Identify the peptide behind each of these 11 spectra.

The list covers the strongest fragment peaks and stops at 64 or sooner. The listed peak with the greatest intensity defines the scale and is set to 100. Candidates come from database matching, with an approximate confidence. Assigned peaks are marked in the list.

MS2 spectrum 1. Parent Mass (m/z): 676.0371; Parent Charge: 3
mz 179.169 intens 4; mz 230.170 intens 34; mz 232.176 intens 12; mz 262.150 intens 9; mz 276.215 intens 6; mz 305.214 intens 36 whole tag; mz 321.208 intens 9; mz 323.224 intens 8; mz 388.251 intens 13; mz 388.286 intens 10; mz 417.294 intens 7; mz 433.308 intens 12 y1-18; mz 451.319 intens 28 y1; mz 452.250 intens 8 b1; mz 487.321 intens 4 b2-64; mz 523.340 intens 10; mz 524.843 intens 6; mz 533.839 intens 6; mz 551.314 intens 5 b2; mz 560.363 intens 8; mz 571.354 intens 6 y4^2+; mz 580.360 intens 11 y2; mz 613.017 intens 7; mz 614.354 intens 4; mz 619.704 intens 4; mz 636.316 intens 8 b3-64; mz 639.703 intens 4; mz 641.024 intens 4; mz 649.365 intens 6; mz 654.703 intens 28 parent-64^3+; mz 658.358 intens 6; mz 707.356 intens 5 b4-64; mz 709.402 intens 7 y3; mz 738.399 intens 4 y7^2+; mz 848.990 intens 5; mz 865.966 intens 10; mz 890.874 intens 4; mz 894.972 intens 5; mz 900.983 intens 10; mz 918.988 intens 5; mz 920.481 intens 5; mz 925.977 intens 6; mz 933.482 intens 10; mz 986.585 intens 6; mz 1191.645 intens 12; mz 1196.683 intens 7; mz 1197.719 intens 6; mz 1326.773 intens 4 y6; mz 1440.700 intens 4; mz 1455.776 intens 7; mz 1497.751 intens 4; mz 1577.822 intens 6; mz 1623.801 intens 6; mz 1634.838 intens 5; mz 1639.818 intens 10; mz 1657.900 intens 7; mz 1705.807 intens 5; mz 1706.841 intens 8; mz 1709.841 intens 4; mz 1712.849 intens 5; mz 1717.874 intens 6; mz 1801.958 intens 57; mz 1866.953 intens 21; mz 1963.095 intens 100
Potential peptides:
* [+304.2071]-M[+15.9949]VC[+45.9877]ANK[+304.2071]EEK[+304.2071], 0.90

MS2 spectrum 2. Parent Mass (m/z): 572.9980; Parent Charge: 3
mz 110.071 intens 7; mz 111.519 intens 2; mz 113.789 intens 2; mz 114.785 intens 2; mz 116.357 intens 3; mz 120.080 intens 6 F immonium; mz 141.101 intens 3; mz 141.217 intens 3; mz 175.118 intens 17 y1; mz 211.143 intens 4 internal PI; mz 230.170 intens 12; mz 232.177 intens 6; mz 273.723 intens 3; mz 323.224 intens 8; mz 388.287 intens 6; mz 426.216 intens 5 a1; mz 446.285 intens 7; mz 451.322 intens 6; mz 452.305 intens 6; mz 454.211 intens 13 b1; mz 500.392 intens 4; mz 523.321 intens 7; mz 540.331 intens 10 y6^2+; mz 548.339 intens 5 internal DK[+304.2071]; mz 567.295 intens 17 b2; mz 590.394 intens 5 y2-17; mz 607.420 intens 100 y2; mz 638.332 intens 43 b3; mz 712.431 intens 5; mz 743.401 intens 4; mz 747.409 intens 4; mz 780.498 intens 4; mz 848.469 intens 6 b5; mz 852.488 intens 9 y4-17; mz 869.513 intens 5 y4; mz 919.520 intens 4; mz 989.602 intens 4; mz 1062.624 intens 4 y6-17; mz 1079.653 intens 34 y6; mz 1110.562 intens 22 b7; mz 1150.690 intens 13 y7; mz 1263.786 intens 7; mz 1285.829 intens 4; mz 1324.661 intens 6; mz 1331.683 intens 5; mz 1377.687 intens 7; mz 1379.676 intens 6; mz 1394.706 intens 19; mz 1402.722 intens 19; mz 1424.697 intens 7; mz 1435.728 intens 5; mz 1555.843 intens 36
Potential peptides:
* [+304.2071]-C[+45.9877]IAPIFDK[+304.2071]R, 0.90

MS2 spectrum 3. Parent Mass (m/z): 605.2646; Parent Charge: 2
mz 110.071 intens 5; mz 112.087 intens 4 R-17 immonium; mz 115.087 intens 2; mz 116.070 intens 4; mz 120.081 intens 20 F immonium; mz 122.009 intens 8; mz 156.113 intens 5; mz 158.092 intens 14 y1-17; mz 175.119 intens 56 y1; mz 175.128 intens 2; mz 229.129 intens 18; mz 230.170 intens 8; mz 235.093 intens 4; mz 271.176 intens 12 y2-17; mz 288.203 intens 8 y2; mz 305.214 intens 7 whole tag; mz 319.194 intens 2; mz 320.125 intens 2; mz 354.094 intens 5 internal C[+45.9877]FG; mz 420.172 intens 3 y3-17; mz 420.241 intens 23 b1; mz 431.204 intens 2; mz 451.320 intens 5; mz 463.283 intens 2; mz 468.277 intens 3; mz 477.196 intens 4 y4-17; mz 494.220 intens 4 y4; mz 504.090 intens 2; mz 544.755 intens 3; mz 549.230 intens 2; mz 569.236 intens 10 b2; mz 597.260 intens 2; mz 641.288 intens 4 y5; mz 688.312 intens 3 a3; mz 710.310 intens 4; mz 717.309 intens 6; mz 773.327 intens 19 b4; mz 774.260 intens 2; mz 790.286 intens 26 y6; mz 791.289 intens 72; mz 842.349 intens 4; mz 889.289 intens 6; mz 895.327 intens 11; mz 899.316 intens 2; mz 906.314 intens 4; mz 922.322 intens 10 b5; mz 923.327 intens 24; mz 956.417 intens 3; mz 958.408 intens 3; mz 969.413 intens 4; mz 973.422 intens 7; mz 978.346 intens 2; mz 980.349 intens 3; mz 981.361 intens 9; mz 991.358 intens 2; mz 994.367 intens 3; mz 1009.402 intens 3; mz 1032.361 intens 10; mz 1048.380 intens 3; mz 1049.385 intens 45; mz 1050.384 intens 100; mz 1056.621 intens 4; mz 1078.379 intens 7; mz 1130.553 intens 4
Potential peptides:
* [+304.2071]-DC[+45.9877]FGC[+45.9877]LR, 0.90

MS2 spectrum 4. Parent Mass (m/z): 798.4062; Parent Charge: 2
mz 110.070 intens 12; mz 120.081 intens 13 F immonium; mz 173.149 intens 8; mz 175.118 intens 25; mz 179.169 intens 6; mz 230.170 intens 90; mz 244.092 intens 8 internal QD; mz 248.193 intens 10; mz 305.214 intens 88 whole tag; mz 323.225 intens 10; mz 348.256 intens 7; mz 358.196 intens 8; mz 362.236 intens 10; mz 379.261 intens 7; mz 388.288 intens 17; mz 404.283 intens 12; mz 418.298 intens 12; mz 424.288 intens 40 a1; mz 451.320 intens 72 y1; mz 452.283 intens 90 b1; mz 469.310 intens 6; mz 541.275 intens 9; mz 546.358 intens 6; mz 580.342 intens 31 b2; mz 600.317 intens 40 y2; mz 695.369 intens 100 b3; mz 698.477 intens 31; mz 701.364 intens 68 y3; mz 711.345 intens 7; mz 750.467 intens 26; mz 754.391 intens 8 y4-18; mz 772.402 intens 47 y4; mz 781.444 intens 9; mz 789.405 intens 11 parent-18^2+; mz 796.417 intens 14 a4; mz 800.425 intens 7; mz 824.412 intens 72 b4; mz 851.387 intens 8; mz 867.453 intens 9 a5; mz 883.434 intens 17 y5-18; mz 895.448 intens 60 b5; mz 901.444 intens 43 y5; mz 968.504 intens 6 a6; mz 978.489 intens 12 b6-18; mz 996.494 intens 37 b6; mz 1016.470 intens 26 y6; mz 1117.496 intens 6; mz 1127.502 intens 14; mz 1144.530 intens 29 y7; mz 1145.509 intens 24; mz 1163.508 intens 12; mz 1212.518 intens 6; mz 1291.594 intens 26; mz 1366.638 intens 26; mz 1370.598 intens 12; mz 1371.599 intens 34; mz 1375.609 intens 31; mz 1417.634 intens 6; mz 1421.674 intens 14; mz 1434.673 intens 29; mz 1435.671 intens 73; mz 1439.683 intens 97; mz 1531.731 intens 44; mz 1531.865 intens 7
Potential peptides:
* [+304.2071]-FQDEATC[+45.9877]K[+304.2071], 0.90

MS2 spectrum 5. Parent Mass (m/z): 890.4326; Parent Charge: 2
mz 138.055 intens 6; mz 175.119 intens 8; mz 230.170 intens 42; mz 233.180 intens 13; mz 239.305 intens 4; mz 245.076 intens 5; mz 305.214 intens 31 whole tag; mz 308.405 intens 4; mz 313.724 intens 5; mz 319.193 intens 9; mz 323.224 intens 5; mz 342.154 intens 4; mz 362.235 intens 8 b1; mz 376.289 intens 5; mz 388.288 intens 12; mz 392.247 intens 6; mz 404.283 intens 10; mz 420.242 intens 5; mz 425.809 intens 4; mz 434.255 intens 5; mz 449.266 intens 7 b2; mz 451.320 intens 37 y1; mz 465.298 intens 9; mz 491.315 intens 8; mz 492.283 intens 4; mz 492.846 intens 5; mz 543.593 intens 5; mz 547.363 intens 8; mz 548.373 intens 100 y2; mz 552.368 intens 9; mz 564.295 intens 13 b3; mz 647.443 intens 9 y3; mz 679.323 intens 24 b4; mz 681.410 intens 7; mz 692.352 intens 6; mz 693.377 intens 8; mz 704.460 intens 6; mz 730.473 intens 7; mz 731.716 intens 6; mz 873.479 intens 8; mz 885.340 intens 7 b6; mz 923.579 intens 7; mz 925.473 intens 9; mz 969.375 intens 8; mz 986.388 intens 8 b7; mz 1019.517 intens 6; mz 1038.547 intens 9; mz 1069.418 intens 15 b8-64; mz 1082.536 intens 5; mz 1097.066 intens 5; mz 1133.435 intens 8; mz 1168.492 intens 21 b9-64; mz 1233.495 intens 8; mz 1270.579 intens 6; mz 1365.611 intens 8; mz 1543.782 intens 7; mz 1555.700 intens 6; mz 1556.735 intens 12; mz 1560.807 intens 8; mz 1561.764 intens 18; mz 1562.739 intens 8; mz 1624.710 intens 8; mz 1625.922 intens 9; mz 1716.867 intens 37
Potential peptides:
* [+304.2071]-GSDDGC[+45.9877]TM[+15.9949]VPK[+304.2071], 0.90

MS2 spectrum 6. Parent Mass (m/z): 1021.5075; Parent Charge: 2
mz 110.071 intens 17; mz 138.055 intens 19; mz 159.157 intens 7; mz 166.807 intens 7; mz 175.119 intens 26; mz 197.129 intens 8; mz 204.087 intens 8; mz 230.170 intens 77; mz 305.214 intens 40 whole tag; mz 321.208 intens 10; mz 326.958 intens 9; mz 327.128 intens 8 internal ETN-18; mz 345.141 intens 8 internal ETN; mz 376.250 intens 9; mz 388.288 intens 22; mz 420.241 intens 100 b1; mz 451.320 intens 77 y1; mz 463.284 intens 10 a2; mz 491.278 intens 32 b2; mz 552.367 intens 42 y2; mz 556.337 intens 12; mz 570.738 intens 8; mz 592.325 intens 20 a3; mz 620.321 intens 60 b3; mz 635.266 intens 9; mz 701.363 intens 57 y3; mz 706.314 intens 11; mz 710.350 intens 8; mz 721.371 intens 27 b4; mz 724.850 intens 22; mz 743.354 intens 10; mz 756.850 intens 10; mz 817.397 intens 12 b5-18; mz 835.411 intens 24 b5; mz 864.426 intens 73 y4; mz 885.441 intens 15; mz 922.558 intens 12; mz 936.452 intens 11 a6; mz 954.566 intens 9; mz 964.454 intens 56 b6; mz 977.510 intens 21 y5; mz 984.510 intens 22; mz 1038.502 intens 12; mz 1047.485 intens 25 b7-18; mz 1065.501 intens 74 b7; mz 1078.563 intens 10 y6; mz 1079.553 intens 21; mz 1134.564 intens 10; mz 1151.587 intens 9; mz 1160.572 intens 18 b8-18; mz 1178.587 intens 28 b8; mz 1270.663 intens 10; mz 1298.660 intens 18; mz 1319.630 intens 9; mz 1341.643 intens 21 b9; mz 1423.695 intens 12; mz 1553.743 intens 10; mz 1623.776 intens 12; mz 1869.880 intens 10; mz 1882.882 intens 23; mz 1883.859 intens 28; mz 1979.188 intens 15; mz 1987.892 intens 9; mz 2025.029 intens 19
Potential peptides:
* [+304.2071]-DAETNETIYC[+45.9877]TK[+304.2071], 0.90

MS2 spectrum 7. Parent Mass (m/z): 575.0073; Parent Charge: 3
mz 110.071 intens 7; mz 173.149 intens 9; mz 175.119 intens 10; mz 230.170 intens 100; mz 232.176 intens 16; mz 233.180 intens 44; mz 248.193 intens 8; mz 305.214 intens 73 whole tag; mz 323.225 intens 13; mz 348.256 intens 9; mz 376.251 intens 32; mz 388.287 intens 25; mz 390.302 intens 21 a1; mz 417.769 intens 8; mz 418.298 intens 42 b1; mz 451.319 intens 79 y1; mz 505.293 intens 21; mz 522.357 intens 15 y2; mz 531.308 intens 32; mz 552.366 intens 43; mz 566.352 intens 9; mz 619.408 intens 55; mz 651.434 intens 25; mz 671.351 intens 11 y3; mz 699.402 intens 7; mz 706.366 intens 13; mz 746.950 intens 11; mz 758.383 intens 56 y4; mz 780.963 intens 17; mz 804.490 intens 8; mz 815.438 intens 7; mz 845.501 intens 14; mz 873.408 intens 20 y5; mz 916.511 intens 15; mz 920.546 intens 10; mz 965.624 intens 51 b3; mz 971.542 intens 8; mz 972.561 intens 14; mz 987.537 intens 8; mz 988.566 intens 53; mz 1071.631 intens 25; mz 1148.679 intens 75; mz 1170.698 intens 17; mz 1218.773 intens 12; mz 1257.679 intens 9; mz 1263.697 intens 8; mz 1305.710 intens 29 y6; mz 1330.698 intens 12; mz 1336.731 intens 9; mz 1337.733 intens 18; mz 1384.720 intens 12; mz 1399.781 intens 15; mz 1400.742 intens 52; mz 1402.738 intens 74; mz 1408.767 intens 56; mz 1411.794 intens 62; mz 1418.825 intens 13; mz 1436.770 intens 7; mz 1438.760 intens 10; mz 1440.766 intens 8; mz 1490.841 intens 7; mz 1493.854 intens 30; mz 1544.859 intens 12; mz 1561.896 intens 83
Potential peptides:
* [+304.2071]-IK[+304.2071]DSC[+45.9877]AK[+304.2071], 0.90

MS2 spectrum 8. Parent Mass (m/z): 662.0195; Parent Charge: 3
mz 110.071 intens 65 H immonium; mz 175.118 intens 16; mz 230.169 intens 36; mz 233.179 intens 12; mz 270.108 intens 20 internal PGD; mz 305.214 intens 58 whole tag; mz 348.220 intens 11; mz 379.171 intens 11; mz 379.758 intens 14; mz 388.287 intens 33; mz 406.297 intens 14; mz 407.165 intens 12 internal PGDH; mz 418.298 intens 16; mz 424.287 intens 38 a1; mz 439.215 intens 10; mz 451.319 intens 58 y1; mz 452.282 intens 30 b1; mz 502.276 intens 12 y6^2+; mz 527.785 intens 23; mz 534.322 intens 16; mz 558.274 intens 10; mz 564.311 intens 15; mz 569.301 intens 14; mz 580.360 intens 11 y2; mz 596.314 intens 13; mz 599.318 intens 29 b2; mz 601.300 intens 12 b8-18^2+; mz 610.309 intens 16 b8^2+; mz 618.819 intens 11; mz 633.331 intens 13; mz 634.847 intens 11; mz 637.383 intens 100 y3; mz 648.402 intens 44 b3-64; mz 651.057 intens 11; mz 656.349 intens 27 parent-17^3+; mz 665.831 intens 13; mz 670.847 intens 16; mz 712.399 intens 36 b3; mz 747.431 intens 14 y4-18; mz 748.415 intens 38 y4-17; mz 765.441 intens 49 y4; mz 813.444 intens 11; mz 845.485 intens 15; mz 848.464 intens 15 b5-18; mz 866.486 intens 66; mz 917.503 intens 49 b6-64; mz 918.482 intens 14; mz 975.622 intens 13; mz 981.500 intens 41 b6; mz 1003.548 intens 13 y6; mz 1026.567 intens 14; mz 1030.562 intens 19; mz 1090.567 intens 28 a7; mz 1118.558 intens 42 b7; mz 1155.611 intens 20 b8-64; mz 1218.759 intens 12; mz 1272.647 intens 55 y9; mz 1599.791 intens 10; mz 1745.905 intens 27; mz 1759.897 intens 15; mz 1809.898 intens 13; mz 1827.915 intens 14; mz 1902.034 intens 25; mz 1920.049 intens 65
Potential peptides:
* (+304.21)-FM(+15.99)LPGDHTQGEK(+304.21), 0.99
Molecular formula: C75[13C]14H140N18[15N]4O26S | Monoisotopic mass: 1983.0381 Da | Precursor mass error: -0.7 ppm | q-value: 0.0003

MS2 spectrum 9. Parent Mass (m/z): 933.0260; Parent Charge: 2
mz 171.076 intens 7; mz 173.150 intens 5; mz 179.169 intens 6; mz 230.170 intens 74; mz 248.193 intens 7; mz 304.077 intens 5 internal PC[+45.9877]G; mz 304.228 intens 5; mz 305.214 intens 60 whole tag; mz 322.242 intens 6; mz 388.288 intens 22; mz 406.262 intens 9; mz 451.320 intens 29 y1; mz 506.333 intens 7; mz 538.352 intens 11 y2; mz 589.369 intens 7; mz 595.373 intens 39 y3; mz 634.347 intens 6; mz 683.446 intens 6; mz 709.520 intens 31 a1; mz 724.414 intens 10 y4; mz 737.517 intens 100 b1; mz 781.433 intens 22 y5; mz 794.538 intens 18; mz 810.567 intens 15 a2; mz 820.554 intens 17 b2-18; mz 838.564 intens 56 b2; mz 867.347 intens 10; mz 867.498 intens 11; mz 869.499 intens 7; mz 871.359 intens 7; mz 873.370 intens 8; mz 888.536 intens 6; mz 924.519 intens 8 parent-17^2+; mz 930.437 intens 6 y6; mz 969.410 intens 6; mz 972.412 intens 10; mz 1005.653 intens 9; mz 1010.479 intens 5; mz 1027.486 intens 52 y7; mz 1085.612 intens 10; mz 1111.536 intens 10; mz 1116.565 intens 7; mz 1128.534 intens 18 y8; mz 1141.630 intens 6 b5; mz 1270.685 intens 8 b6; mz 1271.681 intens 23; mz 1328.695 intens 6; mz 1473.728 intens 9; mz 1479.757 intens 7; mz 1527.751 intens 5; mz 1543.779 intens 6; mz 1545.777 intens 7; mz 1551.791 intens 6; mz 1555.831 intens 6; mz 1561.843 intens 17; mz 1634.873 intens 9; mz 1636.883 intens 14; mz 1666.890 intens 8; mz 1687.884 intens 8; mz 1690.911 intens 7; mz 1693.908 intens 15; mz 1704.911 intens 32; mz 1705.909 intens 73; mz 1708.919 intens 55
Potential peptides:
* [+304.2071]-K[+304.2071]TPC[+45.9877]GEGSK[+304.2071], 0.90

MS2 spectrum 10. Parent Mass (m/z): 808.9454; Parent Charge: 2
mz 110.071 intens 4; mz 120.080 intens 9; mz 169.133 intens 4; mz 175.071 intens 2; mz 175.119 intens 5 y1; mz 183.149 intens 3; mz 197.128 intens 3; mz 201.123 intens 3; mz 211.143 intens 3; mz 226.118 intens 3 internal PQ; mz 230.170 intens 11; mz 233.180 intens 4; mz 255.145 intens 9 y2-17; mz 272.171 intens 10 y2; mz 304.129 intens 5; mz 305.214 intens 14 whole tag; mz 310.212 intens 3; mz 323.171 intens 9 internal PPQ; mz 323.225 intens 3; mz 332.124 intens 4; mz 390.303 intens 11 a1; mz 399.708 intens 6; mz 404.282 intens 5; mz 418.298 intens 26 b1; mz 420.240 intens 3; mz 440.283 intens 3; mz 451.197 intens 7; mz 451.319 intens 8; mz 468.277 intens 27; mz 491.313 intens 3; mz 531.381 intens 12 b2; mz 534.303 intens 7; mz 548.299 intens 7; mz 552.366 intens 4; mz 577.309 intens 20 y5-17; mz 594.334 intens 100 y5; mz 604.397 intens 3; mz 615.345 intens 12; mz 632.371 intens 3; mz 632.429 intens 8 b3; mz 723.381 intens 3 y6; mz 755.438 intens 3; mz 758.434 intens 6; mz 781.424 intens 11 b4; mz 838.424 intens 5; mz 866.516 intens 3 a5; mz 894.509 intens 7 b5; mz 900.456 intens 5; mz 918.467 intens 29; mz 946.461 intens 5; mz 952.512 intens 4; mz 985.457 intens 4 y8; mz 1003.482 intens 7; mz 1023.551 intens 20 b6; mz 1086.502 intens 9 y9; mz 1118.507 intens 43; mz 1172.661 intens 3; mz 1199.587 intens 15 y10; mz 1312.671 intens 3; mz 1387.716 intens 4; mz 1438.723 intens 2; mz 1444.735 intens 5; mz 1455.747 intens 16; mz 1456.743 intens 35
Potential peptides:
* [+304.2071]-LLTC[+45.9877]IEPPQPR, 0.90

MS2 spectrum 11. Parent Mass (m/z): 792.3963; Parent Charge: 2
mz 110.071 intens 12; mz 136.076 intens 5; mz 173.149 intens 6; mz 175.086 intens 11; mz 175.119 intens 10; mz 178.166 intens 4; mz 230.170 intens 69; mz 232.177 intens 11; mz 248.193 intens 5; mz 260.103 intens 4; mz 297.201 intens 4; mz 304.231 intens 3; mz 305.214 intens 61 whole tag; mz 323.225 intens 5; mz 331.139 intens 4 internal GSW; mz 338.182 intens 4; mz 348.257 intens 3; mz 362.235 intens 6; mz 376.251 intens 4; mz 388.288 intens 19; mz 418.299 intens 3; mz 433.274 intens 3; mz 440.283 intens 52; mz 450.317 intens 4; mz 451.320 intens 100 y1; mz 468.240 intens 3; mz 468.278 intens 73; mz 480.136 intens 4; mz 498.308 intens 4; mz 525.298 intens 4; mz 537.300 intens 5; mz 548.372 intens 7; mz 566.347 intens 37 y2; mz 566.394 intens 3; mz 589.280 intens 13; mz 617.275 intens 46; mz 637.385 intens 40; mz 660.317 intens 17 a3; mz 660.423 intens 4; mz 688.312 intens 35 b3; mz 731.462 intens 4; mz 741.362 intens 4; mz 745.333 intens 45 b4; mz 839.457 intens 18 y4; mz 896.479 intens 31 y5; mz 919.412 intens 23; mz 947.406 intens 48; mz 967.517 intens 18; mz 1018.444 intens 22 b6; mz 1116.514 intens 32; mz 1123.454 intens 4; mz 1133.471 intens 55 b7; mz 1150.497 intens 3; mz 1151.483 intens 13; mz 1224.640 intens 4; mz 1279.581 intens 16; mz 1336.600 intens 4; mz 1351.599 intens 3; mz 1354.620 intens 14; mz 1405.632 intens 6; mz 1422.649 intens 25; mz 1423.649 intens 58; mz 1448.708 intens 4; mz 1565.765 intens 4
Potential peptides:
* [+304.2071]-FC[+45.9877]SGSWDK[+304.2071], 0.85

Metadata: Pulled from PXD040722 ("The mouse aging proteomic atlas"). The sample comes from Mus musculus. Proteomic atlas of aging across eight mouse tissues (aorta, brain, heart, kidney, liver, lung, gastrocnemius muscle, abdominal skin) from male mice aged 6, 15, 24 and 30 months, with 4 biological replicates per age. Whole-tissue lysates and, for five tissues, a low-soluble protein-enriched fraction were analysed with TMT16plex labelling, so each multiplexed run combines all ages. The protease used was trypsin. The peptides were measured on Orbitrap Fusion Lumos.